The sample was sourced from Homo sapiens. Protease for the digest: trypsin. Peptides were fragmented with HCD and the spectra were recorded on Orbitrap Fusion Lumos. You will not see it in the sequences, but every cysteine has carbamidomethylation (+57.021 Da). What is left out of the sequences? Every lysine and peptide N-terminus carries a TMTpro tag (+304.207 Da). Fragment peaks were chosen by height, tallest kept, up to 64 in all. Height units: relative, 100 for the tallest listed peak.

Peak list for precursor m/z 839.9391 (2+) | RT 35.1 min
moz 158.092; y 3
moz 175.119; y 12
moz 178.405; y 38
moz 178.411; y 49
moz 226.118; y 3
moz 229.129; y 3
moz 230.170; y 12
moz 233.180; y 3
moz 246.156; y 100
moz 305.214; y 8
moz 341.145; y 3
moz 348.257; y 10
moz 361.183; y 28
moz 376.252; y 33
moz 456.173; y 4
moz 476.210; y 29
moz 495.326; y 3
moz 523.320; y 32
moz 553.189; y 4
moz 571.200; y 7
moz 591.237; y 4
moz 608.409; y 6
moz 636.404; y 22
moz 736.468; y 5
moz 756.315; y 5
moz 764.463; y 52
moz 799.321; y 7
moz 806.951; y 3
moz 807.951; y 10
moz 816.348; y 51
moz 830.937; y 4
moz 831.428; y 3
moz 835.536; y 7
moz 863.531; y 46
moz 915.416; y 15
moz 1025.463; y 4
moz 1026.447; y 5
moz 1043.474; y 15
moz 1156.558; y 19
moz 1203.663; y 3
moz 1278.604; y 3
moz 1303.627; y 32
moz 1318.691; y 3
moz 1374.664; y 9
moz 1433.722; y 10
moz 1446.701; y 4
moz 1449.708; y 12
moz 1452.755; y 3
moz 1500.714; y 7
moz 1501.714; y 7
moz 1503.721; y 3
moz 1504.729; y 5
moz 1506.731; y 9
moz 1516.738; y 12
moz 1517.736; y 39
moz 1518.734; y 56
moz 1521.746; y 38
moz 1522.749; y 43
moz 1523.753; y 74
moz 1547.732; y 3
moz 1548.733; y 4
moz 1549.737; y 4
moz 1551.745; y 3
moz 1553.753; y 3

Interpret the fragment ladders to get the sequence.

With m/z 839.9391 and charge 2+, the precursor has a neutral mass of 1677.864 Da.

y series (read from the C-terminus; start 19.018, water plus a proton):
y1 175.119: +156.101 = R
y2 246.156: +71.037 = A
y3 361.183: +115.027 = D
y4 476.210: +115.027 = D
y5 591.237: +115.027 = D
y7 816.348: +225.111 = a gap that fits P + Q (order open)
y8 915.416: +99.068 = V
y9 1043.474: +128.058 = Q
y10 1156.558: +113.084 = L/I
y11 1303.627: +147.069 = F
Gap from the last y ion to MH+: 375.24 = A with the terminal +304.21

b series from the N-terminal end, starting value H+ (1.007):
b1 376.252: +375.245 = A with the terminal +304.21
b2 523.320: +147.068 = F
b3 636.404: +113.084 = L/I
b4 764.463: +128.059 = Q
b5 863.531: +99.068 = V
b(n) 1203.663: +340.132 = an open gap
b(n) 1318.691: +115.028 = D
b(n) 1433.722: +115.031 = D
The last b ion falls 227.14 short of MH+ minus water, which corresponds to a gap that fits A + R, or L/I + N, or Q + V (order open)

Sequence with mass gaps: AFLQV[225.111]DDDAR. Read L as L or I.

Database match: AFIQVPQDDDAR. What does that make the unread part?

The gap of 225.111 is PQ, calculated 225.111.
Peptide mass: 1677.865 Da (calculated).

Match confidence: very high
Fragment ions: 158.09 y1-NH3, 175.12 y1, 226.12 PQ internal, 229.13 y2-NH3, 246.16 y2, 305.21 whole tag, 341.15 PQD internal, 348.26 a1, 361.18 y3, 376.25 b1, 456.17 PQDD internal, 476.21 y4, 495.33 a2, 523.32 b2, 571.20 PQDDD internal, 591.24 y5, 608.41 a3, 636.40 b3, 736.47 a4, 764.46 b4, 799.32 y7-NH3, 816.35 y7, 830.94 precursor-H2O 2+, 831.43 precursor-NH3 2+, 835.54 a5, 863.53 b5, 915.42 y8, 1025.46 y9-H2O, 1026.45 y9-NH3, 1043.47 y9, 1156.56 y10, 1203.66 b8, 1303.63 y11, 1318.69 b9, 1433.72 b10